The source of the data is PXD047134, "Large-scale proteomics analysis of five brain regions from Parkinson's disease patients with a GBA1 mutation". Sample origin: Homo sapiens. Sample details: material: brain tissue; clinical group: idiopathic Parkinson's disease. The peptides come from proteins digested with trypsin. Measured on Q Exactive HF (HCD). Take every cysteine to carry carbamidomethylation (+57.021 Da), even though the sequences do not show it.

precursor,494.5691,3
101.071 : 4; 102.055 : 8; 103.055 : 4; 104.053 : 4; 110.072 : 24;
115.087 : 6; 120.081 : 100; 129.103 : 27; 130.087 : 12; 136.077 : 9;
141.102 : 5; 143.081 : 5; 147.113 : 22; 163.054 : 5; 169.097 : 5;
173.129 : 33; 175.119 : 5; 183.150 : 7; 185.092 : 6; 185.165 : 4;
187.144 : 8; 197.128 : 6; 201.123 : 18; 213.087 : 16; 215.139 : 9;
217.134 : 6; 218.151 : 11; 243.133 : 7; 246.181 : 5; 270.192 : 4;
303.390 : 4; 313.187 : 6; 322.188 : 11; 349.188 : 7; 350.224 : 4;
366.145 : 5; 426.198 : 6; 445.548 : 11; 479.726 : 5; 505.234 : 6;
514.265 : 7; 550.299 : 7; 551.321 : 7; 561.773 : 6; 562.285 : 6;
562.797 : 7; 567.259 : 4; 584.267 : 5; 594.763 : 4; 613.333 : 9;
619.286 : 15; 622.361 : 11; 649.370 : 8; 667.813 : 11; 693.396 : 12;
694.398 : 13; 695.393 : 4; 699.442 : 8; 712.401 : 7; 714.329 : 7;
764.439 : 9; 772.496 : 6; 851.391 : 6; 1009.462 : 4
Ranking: {"FPDLSAHNNHMAK": "99%"}
PTMs: none | Elemental formula: C64H96N20O19S | Calculated mass: 1480.6881 Da | Error: -1.8 ppm | Matched intensity: 52% | Bond coverage: 9 of 12 | Source protein: Creatine kinase B-type (CKB, P12277) | Taxon: Homo sapiens | Termini: one end was not made by the enzyme | Order taken from the database: S5-A6, N8-H10
Peak labels:
imm F	120.08
y1-H2O	129.10
imm H	110.07
y1	147.11
y2-NH3	201.12
internal PD	213.09
y11++	619.29
y1-NH3	130.09
y2	218.15
y12++	667.81
y12+++	445.55
y6	714.33
y3	349.19
a2	217.13
y7	851.39
y10++	561.77
y7++	426.20
internal PD-CO	185.09
y9++	505.23
y9	1009.46
b10++	567.26
imm M	104.05